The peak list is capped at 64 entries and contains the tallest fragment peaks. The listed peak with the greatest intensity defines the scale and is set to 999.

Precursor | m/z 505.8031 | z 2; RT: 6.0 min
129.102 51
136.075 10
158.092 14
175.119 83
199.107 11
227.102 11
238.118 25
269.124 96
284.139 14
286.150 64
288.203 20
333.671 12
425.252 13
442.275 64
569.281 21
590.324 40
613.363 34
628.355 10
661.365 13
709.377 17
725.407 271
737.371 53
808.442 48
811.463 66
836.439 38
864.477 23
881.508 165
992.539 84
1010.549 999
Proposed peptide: AKPTPLDLR (strong)
Precursor error: -0.4 ppm | Share of listed intensity explained: 9% | Neutral mass: 1009.592 Da | Residues the ladder does not order: A1-K2, P3-T4, P5-D7
Annotated peaks:
129.102 51 ?
136.075 10 ?
158.092 14 y1-NH3
175.119 83 y1
199.107 11 ?
227.102 11 ?
238.118 25 ?
269.124 96 ?
284.139 14 ?
286.150 64 ?
288.203 20 y2
333.671 12 ?
425.252 13 ?
442.275 64 ?
569.281 21 ?
590.324 40 ?
613.363 34 y5
628.355 10 ?
661.365 13 ?
709.377 17 ?
725.407 271 ?
737.371 53 ?
808.442 48 ?
811.463 66 y7
836.439 38 ?
864.477 23 ?
881.508 165 ?
992.539 84 ?
1010.549 999 ?

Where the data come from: Digestion: trypsin. Instrument = Orbitrap Fusion Lumos.